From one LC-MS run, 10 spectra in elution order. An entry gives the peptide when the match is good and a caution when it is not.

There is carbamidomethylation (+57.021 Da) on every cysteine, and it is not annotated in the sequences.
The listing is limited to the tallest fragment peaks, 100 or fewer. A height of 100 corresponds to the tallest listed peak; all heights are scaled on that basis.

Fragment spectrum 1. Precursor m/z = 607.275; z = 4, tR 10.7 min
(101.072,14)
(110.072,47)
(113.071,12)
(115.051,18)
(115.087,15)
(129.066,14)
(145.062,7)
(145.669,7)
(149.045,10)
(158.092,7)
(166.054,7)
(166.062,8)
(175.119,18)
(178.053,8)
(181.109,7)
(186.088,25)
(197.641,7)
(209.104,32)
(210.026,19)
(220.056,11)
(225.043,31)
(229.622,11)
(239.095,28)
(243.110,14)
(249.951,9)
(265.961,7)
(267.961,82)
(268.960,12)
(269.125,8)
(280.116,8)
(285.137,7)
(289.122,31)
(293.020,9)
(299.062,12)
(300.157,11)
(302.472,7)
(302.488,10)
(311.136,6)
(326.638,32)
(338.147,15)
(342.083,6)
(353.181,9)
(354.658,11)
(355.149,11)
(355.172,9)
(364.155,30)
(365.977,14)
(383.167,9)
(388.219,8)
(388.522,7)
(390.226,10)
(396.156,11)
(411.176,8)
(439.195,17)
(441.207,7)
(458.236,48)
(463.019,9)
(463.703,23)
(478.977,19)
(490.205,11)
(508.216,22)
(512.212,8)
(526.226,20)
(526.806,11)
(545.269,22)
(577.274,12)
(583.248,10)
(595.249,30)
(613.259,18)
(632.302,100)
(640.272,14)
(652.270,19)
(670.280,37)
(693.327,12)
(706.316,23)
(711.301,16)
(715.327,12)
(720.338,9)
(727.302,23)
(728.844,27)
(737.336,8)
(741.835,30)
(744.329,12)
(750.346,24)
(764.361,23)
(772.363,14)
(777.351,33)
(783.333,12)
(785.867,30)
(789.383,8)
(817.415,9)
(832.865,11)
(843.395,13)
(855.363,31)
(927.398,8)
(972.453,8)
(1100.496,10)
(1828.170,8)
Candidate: HAETSSGGQAASSHEQ[Deamidated]ARSSPGER isolated at M+1 [90%]
Calculated monoisotopic mass: 2424.0650 Da
Ions assigned: 101.07 [imm Q] | 110.07 [imm H] | 115.05 [internal GG] | 145.06 [internal SG] | 158.09 [y1-NH3] | 175.12 [y1] | 181.11 [a2] | 186.09 [internal GQ] | 209.10 [b2] | 229.62 [y4++] | 243.11 [internal GGQ] | 326.64 [b7-H2O++] | 338.15 [b3] | 355.15 [b8-H2O++] | 364.16 [b8++] | 383.17 [internal ASSH] | 439.20 [b4] | 441.21 [y4-NH3] | 458.24 [y4] | 463.70 [b10++] | 508.22 [b5-H2O] | 526.23 [b5] | 545.27 [y5] | 595.25 [b6-H2O] | 613.26 [b6] | 632.30 [y6] | 652.27 [b7-H2O] | 670.28 [b7] | 706.32 [y13-NH3++] | 727.30 [b8] | 741.84 [y14-NH3++] | 750.35 [y14++] | 777.35 [y15-NH3++] | 785.87 [y15++] | 855.36 [b9] | 1100.50 [y10-NH3]

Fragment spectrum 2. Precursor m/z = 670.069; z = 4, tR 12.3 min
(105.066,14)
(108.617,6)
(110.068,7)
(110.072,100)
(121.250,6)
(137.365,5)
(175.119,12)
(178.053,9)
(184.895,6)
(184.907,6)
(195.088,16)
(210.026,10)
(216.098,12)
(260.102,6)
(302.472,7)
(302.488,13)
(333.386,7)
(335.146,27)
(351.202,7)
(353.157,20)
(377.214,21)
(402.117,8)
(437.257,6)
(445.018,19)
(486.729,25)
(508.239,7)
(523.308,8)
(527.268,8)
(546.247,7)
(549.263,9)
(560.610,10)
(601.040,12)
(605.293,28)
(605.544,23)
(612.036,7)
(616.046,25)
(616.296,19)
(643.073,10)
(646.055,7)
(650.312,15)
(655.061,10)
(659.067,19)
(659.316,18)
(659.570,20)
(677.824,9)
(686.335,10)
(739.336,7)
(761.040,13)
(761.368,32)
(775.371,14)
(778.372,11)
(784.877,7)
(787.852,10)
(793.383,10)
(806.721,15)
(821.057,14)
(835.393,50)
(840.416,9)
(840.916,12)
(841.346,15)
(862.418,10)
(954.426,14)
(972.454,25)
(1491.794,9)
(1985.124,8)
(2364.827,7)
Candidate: SQHGESGSAIHGRQ[Deamidated]GTIHGQTGDTTR isolated at M+1 [90%]
Calculated monoisotopic mass: 2675.2396 Da
Ions assigned: 110.07 [imm H] | 175.12 [y1] | 195.09 [internal HG] | 216.10 [b2] | 335.15 [b3-H2O] | 353.16 [b3] | 377.21 [y3] | 486.73 [y9++] | 546.25 [b11++] | 549.26 [y5] | 616.05 [y24++++] | 616.30 [y24++++ isotope] | 650.31 [y6] | 677.82 [y13-H2O++] | 775.37 [y23+++] | 778.37 [y7] | 784.88 [y15-NH3++] | 787.85 [b16-NH3++] | 793.38 [y15++] | 821.06 [y24+++] | 835.39 [y8] | 841.35 [b9] | 954.43 [b10] | 972.45 [y9]

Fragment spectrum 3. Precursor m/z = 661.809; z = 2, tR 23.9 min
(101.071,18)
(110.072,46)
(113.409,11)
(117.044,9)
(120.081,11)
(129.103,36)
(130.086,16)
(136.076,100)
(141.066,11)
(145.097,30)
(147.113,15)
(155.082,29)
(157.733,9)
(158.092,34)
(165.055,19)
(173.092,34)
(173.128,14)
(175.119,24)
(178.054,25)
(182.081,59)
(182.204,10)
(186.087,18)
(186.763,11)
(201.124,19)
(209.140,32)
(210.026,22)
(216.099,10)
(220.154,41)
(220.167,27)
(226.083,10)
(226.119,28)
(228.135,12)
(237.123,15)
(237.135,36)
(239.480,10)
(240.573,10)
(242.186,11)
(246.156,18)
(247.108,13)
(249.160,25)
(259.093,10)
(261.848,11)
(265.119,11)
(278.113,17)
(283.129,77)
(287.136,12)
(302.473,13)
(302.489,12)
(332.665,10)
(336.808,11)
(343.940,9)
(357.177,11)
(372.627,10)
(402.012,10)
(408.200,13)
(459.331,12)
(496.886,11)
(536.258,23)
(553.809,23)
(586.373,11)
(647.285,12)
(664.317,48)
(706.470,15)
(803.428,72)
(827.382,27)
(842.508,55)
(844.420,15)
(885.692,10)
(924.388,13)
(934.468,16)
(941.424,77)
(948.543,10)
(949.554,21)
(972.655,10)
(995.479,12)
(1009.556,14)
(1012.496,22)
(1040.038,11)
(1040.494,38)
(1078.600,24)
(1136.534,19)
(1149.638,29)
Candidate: HVGNQQYNVTY [99%]
Calculated monoisotopic mass: 1321.6051 Da
Ions assigned: 101.07 [imm Q] | 110.07 [imm H] | 136.08 [imm Y] | 182.08 [y1] | 209.14 [a2] | 237.14 [b2] | 265.12 [y2-H2O] | 283.13 [y2] | 332.67 [b6++] | 408.20 [b4] | 536.26 [b5] | 647.29 [b6-NH3] | 664.32 [b6] | 827.38 [b7] | 941.42 [b8] | 1012.50 [a9] | 1040.49 [b9]

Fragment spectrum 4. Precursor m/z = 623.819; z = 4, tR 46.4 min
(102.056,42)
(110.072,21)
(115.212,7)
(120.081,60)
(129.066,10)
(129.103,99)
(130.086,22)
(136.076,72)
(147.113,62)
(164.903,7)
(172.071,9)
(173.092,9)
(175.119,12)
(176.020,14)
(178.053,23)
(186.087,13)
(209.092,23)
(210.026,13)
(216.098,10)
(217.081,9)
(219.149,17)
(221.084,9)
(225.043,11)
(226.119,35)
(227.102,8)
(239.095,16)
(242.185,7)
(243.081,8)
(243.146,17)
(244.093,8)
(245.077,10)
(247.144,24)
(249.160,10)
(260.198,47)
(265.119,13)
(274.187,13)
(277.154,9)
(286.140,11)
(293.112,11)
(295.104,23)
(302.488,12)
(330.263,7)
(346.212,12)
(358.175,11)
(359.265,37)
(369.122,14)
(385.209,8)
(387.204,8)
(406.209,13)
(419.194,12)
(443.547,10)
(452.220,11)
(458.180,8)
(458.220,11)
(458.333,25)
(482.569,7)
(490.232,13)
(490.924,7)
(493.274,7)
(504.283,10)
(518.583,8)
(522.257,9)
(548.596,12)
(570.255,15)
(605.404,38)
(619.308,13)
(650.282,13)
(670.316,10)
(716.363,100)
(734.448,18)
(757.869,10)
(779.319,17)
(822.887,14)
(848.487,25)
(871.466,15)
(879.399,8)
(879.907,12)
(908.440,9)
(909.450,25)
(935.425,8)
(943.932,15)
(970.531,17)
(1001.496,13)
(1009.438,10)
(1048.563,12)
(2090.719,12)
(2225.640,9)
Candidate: NKYEDEINKHTAAENEFVVLK isolated at M+1 [99%]
Calculated monoisotopic mass: 2490.2391 Da
Ions assigned: 102.06 [imm E] | 110.07 [imm H] | 120.08 [imm F] | 129.10 [y1-H2O] | 130.09 [y1-NH3] | 136.08 [imm Y] | 147.11 [y1] | 226.12 [b2-NH3] | 242.19 [y2-H2O] | 243.15 [b2] | 260.20 [y2] | 346.21 [internal FVV] | 359.27 [y3] | 406.21 [b3] | 458.22 [b11+++] | 458.33 [y4] | 490.23 [internal NEFV] | 548.60 [b14+++] | 605.40 [y5] | 619.31 [p-NH3++++] | 650.28 [b5] | 734.45 [y6] | 757.87 [b13++] | 779.32 [b6] | 848.49 [y7] | 879.40 [b15++] | 879.91 [b15++ isotope] | 935.43 [b16-NH3++] | 943.93 [b16++] | 1048.56 [y9]

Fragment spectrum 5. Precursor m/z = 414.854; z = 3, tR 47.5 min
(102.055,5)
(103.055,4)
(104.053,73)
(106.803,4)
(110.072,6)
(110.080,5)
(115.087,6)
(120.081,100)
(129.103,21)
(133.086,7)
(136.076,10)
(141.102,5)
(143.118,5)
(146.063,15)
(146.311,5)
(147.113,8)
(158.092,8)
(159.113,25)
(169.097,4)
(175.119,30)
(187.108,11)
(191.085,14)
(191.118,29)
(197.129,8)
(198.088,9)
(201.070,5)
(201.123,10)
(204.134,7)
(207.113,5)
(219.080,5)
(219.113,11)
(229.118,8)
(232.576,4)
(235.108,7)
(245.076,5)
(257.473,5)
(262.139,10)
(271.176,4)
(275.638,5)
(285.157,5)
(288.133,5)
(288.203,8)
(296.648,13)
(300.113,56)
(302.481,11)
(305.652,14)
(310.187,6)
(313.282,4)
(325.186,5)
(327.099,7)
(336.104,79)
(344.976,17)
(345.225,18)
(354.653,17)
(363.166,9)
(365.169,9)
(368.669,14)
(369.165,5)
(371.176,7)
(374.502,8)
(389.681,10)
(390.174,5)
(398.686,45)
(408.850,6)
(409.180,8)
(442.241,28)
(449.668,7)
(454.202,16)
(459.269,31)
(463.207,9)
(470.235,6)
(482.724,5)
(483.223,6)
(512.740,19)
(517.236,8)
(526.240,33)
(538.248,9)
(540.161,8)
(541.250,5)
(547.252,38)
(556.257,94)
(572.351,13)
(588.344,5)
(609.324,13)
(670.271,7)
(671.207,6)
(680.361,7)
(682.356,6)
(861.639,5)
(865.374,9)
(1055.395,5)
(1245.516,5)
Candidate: MSVEADINGLR with a calcium ion in place of two protons (+37.947 Da); the site is not settled [90%]
Ions assigned: 102.06 [imm E] | 104.05 [imm M] | 158.09 [y1-NH3] | 175.12 [y1] | 191.09 [a2] | 201.07 [b2-H2O] | 219.08 [b2] | 271.18 [y2-NH3] | 285.16 [internal ING] | 288.20 [y2] | 345.23 [y3] | 354.65 [y6-NH3++] | 363.17 [y6++] | 371.18 [y10+++] | 389.68 [y7-H2O++] | 390.17 [y7-NH3++] | 398.69 [y7++] | 408.85 [p-H2O+++] | 409.18 [p-NH3+++] | 442.24 [y4-NH3] | 454.20 [y8-H2O++] | 459.27 [y4] | 463.21 [y8++] | 512.74 [y9++] | 547.25 [y10-H2O++] | 556.26 [y10++] | 572.35 [y5] | 671.21 [b6]

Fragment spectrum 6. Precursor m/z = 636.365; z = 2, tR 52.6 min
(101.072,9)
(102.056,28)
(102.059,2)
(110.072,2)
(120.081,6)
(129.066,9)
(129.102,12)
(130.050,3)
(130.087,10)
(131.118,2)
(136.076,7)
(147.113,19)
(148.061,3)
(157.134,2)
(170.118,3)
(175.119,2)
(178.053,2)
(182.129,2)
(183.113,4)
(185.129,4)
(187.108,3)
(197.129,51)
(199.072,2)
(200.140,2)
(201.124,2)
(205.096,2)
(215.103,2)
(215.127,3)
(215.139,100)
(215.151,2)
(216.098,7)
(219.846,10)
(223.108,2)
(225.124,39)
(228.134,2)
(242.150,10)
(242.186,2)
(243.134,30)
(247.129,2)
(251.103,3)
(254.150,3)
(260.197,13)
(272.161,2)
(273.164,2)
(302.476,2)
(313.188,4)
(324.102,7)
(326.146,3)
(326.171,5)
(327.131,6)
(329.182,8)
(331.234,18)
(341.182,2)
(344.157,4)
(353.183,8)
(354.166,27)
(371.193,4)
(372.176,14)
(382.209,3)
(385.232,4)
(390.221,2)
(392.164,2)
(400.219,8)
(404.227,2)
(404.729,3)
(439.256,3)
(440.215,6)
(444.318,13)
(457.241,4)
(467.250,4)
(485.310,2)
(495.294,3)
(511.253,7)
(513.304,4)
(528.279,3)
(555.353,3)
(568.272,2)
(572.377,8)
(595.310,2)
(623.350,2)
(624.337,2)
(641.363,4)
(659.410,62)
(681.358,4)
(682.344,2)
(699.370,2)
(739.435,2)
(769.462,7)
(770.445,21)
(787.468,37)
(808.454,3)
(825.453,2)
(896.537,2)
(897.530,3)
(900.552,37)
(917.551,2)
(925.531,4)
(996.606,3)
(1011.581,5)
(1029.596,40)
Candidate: EIELQSQLALK [99%]
Calculated monoisotopic mass: 1270.7133 Da
Ions assigned: 101.07 [imm Q] | 102.06 [a1] | 129.10 [y1-H2O] | 130.09 [y1-NH3] | 147.11 [y1] | 157.13 [internal LA-CO] | 185.13 [internal LA] | 215.14 [a2] | 216.10 [internal QS] | 225.12 [b2-H2O] | 242.15 [internal LQ] | 242.19 [y2-H2O] | 243.13 [b2] | 260.20 [y2] | 313.19 [internal QLA] | 326.15 [internal QSQ-H2O] | 329.18 [internal LQS] | 331.23 [y3] | 344.16 [internal QSQ] | 353.18 [internal ELQ-H2O] | 354.17 [b3-H2O] | 371.19 [internal ELQ] | 372.18 [b3] | 385.23 [y7-H2O++] | 400.22 [internal SQLA] | 444.32 [y4] | 457.24 [internal LQSQ] | 467.25 [b4-H2O] | 555.35 [y5-NH3] | 572.38 [y5] | 595.31 [b5-H2O] | 659.41 [y6] | 682.34 [b6-H2O] | 769.46 [y7-H2O] | 770.45 [y7-NH3] | 787.47 [y7] | 900.55 [y8] | 1011.58 [y9-H2O] | 1029.60 [y9]

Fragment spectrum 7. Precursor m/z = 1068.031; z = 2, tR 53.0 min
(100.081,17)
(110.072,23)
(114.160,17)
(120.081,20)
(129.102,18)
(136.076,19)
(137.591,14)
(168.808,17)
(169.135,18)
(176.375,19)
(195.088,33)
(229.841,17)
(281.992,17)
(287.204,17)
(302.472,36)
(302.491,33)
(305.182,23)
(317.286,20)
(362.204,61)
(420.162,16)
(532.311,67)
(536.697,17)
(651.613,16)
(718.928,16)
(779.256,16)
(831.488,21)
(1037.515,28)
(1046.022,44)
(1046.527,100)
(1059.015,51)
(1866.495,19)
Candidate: HGGGGGGFGGGGFGSRSLVGLGGTK isolated at M+2 [60%]
Ions assigned: 110.07 [imm H] | 120.08 [imm F] | 129.10 [y1-H2O] | 195.09 [b2] | 305.18 [y3] | 362.20 [y4] | 532.31 [y6] | 831.49 [y9]

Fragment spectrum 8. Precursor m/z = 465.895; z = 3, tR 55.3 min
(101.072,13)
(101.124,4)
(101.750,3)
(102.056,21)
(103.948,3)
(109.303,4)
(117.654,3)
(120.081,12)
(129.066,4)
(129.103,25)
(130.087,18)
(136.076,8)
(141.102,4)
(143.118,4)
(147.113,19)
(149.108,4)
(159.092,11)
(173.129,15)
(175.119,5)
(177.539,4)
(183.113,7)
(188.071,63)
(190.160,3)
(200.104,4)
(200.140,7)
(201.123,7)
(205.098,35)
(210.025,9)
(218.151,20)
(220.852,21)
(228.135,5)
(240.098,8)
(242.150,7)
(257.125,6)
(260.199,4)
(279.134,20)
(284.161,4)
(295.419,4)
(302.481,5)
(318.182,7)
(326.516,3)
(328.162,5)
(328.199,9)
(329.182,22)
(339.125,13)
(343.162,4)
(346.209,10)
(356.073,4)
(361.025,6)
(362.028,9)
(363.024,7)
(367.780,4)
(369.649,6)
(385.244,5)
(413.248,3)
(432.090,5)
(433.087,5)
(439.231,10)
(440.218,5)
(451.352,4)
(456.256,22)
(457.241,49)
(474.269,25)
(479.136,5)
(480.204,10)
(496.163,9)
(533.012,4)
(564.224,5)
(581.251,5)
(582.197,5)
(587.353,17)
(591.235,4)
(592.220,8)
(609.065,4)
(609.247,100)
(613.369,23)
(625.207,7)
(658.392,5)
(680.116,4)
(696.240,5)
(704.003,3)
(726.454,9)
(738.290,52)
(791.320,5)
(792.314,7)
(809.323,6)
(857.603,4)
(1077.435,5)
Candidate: LNDLEEALQQAK plus an aluminium ion in place of three protons (+23.958 Da), site not determined [90%]
Ions assigned: 101.07 [imm Q] | 102.06 [imm E] | 129.10 [y1-H2O] | 130.09 [y1-NH3] | 147.11 [y1] | 200.10 [internal QA] | 200.14 [a2] | 201.12 [y2-NH3] | 218.15 [y2] | 228.14 [b2] | 242.15 [internal LQ] | 257.13 [internal QQ] | 328.16 [internal QQA] | 328.20 [y3-H2O] | 329.18 [y3-NH3] | 339.13 [a3] | 346.21 [y3] | 456.26 [y4-H2O] | 457.24 [y4-NH3] | 474.27 [y4] | 480.20 [b4] | 496.16 [internal ND[Cation:Al]LE] | 581.25 [a5] | 587.35 [y5] | 591.24 [b5-H2O] | 592.22 [b5-NH3] | 609.25 [b5] | 658.39 [y6] | 738.29 [b6] | 791.32 [b7-H2O] | 809.32 [b7]

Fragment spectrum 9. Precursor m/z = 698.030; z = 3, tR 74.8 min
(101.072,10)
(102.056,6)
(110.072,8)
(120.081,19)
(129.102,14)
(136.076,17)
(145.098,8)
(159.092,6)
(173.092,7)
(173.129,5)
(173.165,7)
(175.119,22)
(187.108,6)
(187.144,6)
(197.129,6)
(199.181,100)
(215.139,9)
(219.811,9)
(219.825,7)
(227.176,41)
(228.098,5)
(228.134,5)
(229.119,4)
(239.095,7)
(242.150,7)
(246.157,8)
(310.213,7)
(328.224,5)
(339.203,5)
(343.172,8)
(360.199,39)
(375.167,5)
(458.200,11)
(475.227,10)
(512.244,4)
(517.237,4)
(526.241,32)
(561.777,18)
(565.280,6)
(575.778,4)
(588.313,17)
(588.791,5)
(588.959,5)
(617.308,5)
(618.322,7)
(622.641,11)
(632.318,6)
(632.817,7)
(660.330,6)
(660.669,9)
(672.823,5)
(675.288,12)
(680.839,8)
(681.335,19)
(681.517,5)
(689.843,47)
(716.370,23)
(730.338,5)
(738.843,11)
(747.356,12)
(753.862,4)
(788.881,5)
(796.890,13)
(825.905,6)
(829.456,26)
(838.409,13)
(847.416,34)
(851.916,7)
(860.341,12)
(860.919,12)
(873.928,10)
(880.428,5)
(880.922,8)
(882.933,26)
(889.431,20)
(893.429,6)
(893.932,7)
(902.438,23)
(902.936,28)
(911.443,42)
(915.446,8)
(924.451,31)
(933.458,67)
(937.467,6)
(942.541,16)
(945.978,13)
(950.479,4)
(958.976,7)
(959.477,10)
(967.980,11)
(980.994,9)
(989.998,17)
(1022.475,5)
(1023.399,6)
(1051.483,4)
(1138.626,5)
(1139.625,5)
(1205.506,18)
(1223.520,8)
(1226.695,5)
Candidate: ILTATVDNANVLLQIDNAR with a calcium ion in place of two protons (+37.947 Da) (unlocalised) [90%]
Ions assigned: 101.07 [imm Q] | 145.10 [internal TA-CO] | 173.09 [internal TA] | 175.12 [y1] | 187.14 [internal LT-CO] | 197.13 [internal LT-H2O] | 199.18 [a2] | 215.14 [internal LT] | 227.18 [b2] | 229.12 [internal ID] | 242.15 [internal LQ] | 246.16 [y2] | 310.21 [b3-H2O] | 328.22 [b3] | 343.17 [y3-NH3] | 360.20 [y3] | 458.20 [y4-NH3] | 475.23 [y4] | 588.31 [y5] | 588.96 [y16+++] | 622.64 [y17+++] | 716.37 [y6] | 738.84 [y13-NH3++] | 747.36 [y13++] | 796.89 [y14++] | 829.46 [y7] | 838.41 [y15-H2O++] | 847.42 [y15++] | 873.93 [y16-H2O++] | 882.93 [y16++] | 924.45 [y17-H2O++] | 933.46 [y17++] | 942.54 [y8] | 980.99 [y18-H2O++] | 990.00 [y18++] | 1051.48 [b10] | 1138.63 [y10-NH3] | 1139.63 [y10-NH3 isotope] | 1226.70 [y11]

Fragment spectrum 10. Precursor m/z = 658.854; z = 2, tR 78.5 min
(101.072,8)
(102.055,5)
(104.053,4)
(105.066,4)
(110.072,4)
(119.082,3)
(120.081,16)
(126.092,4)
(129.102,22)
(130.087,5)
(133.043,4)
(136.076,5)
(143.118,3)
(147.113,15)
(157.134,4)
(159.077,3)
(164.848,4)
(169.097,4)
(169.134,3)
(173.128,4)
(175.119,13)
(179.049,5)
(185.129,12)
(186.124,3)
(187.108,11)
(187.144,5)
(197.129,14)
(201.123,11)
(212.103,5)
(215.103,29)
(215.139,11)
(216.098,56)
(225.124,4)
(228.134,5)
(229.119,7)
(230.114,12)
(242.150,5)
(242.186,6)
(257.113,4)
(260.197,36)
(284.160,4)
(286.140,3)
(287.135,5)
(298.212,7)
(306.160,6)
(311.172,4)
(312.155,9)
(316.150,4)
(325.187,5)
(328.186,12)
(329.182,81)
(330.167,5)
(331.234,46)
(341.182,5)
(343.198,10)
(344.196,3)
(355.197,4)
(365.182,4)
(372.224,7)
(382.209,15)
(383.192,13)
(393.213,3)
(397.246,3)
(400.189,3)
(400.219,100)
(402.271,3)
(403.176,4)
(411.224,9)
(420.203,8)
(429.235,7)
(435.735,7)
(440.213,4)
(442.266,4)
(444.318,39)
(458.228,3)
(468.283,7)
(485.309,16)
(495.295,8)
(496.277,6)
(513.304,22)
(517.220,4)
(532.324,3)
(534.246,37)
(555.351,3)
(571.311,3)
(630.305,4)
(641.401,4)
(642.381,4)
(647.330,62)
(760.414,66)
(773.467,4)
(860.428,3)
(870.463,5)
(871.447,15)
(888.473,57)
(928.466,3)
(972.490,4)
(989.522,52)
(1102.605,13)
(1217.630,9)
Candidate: VDLTQLLNNMR [99%]
Calculated monoisotopic mass: 1315.6918 Da
Ions assigned: 101.07 [imm Q] | 104.05 [imm M] | 175.12 [y1] | 187.11 [a2] | 215.10 [b2] | 306.16 [y2] | 312.16 [internal DLT-H2O] | 325.19 [internal LTQ-H2O] | 328.19 [b3] | 330.17 [internal DLT] | 343.20 [internal LTQ] | 403.18 [y3-NH3] | 411.22 [b4-H2O] | 420.20 [y3] | 429.24 [b4] | 458.23 [internal DLTQ] | 517.22 [y4-NH3] | 534.25 [y4] | 630.31 [y5-NH3] | 647.33 [y5] | 760.41 [y6] | 871.45 [y7-NH3] | 888.47 [y7] | 972.49 [y8-NH3] | 989.52 [y8] | 1102.61 [y9] | 1217.63 [y10]

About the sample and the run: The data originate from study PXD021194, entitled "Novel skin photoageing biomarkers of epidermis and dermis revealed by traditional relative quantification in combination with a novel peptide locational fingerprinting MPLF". Sample source (organism): Homo sapiens. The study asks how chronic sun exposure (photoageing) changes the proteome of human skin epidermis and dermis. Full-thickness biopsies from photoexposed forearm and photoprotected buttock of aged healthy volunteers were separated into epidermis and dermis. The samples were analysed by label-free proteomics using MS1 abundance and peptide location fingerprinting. Experimental condition: material: skin epidermis. Digestion was done with trypsin. The instrument in this experiment was Q Exactive; ions were fragmented by HCD.